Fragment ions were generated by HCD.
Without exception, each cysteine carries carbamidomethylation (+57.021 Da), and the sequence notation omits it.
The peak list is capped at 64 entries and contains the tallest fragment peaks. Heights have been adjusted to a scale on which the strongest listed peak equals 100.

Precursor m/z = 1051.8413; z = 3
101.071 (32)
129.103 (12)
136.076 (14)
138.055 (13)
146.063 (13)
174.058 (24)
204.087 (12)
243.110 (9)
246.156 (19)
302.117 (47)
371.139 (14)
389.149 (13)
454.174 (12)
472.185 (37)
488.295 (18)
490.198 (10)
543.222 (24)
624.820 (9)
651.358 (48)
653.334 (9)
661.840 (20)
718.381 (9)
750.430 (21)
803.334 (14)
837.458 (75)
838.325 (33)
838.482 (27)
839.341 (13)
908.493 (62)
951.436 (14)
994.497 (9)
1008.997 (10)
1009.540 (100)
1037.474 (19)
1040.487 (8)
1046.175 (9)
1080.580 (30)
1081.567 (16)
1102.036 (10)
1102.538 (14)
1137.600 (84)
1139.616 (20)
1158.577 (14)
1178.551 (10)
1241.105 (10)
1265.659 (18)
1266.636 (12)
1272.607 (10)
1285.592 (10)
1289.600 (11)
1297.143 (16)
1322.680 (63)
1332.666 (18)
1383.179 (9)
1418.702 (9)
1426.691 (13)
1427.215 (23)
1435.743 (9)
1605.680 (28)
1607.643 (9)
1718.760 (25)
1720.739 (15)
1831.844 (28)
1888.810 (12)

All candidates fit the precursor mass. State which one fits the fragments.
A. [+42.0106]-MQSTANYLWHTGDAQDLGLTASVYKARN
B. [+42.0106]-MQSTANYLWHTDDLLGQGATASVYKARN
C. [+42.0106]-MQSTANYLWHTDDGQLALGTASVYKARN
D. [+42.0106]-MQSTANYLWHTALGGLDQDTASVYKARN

Option B.

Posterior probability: 0.99
Labelled peaks:
y4	488.295
y5 +Y	651.358
y6 +V	750.430
y7 +S	837.458
y8 +A	908.493
y9 +T	1009.540
y10 +A	1080.580
y11 +G	1137.600
y12 +Q	1265.659
y13 +G	1322.680
y13++	661.840
y14 +L	1435.743
y14++	718.381
y19++	1008.997
y20++ +W	1102.036
y21++ +L	1158.577
y23++ +NY	1297.143
y24++ +A	1332.666
y25++ +T	1383.179
y26++ +S	1426.691
b1 +[+42.0106]-M	174.058
b2 +Q	302.117
b3 +S	389.149
b4 +T	490.198
b7 +ANY	838.325
b8 +L	951.436
b13	1605.680
b13++	803.334
b14 +L	1718.760
b15 +L	1831.844
b18++ +GQG	1037.474
y12-NH3++	624.820
y13-NH3++	653.334
b3-H2O	371.139
b4-H2O	472.185
b5-H2O	543.222
a1	146.063
parent-NH3+++	1046.175
GQG internal	243.110
imm Q	101.071
imm Y	136.076
y20++ M+1	1102.538